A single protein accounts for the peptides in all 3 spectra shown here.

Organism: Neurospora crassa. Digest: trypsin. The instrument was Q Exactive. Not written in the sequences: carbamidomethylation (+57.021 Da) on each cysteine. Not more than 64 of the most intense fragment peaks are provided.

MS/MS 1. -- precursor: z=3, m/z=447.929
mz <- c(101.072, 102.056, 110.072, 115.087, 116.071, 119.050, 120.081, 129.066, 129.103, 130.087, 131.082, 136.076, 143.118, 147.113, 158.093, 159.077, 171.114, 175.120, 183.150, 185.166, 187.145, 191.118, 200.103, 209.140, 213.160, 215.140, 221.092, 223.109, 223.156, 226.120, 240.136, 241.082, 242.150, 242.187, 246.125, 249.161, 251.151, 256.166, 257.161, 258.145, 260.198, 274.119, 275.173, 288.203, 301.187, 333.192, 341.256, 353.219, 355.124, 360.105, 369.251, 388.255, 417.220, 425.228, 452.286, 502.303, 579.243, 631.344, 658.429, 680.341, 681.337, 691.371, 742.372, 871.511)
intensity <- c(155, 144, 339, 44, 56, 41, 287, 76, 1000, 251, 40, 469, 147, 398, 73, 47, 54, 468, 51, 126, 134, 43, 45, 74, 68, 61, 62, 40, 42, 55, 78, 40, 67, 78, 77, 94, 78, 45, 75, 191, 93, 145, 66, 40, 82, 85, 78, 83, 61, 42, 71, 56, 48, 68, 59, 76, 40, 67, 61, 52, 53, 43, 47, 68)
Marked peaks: y(1) 147.113 | y(2) 275.173 | y(3) 388.255 | y(4) 502.303 | y(5) 631.344 | b(2) 242.187 | b(3) 341.256 | y(1)-18 129.103 | y(1)-17 130.087 | y(2)-18 257.161 | y(2)-17 258.145 | y(6)-17 742.372 | Q immonium 101.072 | E immonium 102.056
Potential peptides: {"IKVLEQENLQK": "99%"}

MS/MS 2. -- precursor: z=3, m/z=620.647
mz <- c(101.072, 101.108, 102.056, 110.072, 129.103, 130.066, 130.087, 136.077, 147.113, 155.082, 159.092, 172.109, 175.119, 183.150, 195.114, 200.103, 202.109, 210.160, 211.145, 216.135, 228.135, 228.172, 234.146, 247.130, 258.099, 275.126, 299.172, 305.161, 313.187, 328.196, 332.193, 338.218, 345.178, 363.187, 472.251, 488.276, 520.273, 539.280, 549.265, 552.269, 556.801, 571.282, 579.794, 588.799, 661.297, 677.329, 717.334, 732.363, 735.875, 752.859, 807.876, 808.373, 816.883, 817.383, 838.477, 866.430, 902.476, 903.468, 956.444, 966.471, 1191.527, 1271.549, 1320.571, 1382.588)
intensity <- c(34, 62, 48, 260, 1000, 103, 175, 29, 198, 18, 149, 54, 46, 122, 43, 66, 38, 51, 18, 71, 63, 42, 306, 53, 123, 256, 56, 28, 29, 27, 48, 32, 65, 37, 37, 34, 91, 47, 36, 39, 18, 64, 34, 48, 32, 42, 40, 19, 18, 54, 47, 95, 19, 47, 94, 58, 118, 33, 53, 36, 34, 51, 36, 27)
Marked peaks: y(1) 147.113 | y(2) 234.146 | y(3) 363.187 | y(4) 549.265 | y(5) 677.329 | y(9) 1191.527 | y(10) 1320.571 | y(11)^2 717.334 | y(12)^2 752.859 | y(13)^2 816.883 | y(14)^2 866.430 | b(2) 228.172 | y(1)-18 129.103 | y(1)-17 130.087 | y(2)-18 216.135 | y(3)-18 345.178 | y(13)-18^2 807.876 | y(13)-17^2 808.373 | b(2)-18 210.160 | b(2)-17 211.145 | b(3)-18 338.218 | a(1) 101.108 | internal VQA 299.172 | internal QAL 313.187 | Q immonium 101.072 | E immonium 102.056 | W immonium 159.092
Potential peptides: {"KVQALENERDQWESK": "99%"}

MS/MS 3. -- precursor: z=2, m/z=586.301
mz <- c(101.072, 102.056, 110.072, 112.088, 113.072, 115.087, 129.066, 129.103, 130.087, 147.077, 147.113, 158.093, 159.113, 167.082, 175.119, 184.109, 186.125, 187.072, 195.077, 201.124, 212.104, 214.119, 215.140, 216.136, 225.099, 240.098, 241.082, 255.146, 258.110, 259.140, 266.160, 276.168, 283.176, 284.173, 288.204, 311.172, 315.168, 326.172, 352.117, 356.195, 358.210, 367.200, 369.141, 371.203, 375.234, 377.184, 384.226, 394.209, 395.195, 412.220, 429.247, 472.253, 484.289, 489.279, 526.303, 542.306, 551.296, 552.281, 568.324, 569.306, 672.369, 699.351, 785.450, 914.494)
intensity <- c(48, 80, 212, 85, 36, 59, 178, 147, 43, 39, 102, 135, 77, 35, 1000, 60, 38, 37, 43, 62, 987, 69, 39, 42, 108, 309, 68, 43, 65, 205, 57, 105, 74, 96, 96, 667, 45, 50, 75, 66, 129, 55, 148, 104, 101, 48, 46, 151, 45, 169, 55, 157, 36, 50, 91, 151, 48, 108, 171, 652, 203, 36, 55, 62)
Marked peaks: y(1) 147.113 | y(2) 284.173 | y(3) 371.203 | y(4) 484.289 | y(6) 672.369 | y(7) 785.450 | y(8) 914.494 | b(2) 258.110 | y(1)-18 129.103 | y(1)-17 130.087 | y(2)-18 266.160 | y(7)-18^2 384.226 | b(2)-18 240.098 | b(2)-17 241.082 | b(3)-18 369.141 | a(1) 102.056 | Q immonium 101.072 | H immonium 110.072
Potential peptides: {"EQEITSLSHK": "99%"}

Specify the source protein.
Tropomyosin (tpm, V5ILA3).

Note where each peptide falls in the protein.
IKVLEQENLQK (29-39), EQEITSLSHK (40-49), KVQALENERDQWESK (122-136).

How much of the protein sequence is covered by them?
The sequence coverage is 36 of 161 residues, equal to 22%.